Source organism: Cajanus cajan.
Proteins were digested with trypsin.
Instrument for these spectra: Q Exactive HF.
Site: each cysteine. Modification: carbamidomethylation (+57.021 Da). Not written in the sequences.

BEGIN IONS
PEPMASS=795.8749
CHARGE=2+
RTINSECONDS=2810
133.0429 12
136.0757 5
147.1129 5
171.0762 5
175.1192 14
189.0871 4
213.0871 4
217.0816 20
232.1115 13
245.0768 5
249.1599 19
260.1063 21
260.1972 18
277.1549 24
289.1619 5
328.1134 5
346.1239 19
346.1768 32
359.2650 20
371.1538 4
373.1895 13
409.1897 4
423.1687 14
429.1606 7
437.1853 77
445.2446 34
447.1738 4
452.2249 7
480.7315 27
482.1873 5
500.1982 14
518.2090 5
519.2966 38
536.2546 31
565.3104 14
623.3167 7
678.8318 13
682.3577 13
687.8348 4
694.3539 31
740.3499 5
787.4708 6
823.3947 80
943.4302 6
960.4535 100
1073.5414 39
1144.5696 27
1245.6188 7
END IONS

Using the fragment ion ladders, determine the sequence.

For precursor m/z 795.8749 and charge 2+: neutral mass 1589.735 Da.

y series, read from the C-terminus, starting from water plus a proton (19.018):
y1 175.1192: +156.1014 = R
y2 289.1619: +114.0427 = N
y3 452.2249: +163.0630 = Y
y4 565.3104: +113.0855 = L/I
y5 694.3539: +129.0435 = E
y6 823.3947: +129.0408 = E
y7 960.4535: +137.0588 = H
y8 1073.5414: +113.0879 = L/I
y9 1144.5696: +71.0282 = A
y10 1245.6188: +101.0492 = T
The gap from the last y ion to the whole peptide (MH+) is 345.12, which corresponds to an unresolved gap

The b series is read from the N-terminus and starts from a proton (1.007):
b2 217.0816: +216.0743 = a gap (could be D + T, or E + S, in either order)
b3 346.1239: +129.0423 = E
b4 447.1738: +101.0499 = T
b5 518.2090: +71.0352 = A

These singly charged ions give only part of the sequence: [gap 216.0743]ETALHEELYNR. L is written for L/I.

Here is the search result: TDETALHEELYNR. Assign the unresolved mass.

216.0743 Da is TD, whose residues add up to 216.075.
Whole peptide: calculated 1589.732 Da, measured 1589.735.

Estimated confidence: confident
Marked peaks: {"136.0757": "Y immonium", "175.1192": "y1", "189.0871": "a2", "217.0816": "b2", "245.0768": "int DE", "249.1599": "int LY-CO", "277.1549": "int LY", "289.1619": "y2", "328.1134": "b3-H2O", "346.1239": "b3", "429.1606": "b4-H2O", "447.1738": "b4", "452.2249": "y3", "480.7315": "y7++", "500.1982": "b5-H2O", "518.2090": "b5", "565.3104": "y4", "623.3167": "y10++", "678.8318": "y11-H2O++", "687.8348": "y11++", "694.3539": "y5", "823.3947": "y6", "943.4302": "y7-NH3", "960.4535": "y7", "1073.5414": "y8", "1144.5696": "y9", "1245.6188": "y10"}